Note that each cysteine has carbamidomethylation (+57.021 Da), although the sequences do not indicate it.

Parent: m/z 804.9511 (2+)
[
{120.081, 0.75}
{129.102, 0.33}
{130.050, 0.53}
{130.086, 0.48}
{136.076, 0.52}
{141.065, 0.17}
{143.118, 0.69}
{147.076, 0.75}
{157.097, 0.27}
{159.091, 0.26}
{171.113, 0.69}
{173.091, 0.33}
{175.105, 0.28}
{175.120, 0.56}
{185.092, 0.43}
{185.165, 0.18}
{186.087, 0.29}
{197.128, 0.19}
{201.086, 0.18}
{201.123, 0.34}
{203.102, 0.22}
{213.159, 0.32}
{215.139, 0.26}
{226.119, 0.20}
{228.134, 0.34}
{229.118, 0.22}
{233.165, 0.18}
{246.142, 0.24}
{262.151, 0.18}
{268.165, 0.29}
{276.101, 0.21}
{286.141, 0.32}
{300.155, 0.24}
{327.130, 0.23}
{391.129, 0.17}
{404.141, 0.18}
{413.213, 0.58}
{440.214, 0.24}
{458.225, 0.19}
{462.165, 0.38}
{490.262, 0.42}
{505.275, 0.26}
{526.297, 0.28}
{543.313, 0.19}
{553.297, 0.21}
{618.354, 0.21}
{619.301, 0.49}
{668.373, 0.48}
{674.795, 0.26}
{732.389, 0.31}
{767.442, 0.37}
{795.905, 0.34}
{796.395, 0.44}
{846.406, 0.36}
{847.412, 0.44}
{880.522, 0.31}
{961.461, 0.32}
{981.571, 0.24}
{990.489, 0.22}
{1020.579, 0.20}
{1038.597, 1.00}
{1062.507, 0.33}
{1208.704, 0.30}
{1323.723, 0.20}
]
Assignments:
- 413.213: y3 +HEK
- 526.297: y4 +I
- 668.373: y6 +AA
- 767.442: y7 +V
- 880.522: y8 +L
- 981.571: y9 +T
- 1038.597: y10 +G
- 1208.704: y12 +GL
- 1323.723: y13 +D
- 173.091: b2 +AT
- 458.225: b5 +LDG
- 129.102: y1-H2O
- 130.086: y1-NH3
- 1020.579: y10-H2O
- 268.165: b3-H2O
- 440.214: b5-H2O
- 553.297: b6-H2O
- 228.134: internal GLG
- 286.141: internal LDG
Possible identities: {"ATLDGLGTLVAAIHEK": "99%"}
PTMs: none; Calculated monoisotopic mass: 1607.8883 Da; Share of listed intensity explained: 31%; Bonds covered: 11 of 15; Order not shown by the fragments: A1-T2, H14-K16

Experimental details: organism=Phormidium sp. OSCR. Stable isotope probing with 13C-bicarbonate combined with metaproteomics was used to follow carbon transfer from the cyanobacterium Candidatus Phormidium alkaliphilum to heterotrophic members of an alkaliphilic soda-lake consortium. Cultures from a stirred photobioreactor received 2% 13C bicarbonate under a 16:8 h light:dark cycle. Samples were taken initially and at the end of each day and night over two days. Experimental condition: material: cell pellet; treatment: 13C-bicarbonate (2% 13C); setting: stirred photobioreactor, 16:8 h light:dark. Proteins were proteolysed with trypsin. MS instrument: Q Exactive | fragmentation: HCD.